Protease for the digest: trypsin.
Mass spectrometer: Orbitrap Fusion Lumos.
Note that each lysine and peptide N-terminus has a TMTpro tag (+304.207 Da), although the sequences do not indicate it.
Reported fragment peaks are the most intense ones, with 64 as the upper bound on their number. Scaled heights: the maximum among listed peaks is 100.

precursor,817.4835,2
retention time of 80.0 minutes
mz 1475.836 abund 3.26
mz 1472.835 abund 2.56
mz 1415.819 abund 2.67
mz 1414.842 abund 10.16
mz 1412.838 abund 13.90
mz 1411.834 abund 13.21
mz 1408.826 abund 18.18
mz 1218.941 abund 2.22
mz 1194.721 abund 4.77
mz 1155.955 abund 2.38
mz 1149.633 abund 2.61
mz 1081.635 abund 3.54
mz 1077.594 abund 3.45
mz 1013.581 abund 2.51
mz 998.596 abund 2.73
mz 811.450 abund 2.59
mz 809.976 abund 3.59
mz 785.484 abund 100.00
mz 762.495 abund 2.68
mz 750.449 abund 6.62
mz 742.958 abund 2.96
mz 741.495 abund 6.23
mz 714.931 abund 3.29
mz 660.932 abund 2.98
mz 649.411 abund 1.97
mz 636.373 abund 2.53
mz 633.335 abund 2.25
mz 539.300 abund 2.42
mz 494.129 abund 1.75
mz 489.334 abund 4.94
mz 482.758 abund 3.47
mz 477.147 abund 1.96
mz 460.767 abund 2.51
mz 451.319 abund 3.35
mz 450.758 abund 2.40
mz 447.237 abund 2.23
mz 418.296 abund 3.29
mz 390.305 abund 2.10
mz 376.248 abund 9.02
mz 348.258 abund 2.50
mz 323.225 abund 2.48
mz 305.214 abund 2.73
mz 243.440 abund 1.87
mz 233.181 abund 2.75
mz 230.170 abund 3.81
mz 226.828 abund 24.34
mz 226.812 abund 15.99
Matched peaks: intact tag at 305.21; a_1 at 348.26; b_1 at 376.25; b_2 at 489.33; b_3 at 636.37; y_7 at 741.50; parent-CH4SO^2+ at 785.48; y_9 at 998.60; b_7 at 1077.59; y_10-CH4SO at 1081.64; y_11-CH4SO at 1194.72
Call: ALM(ox)QEALLAVVR
Est. probability: 90%
Molecular formula: C66[13C]7H129N17[15N]2O20S
Theoretical neutral mass: 1632.9558 Da
Share of listed intensity explained: 44%
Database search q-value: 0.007
Precursor neutral mass: 1632.952 Da
Order taken from the database: Q4-E5, A6-L7, L8-R12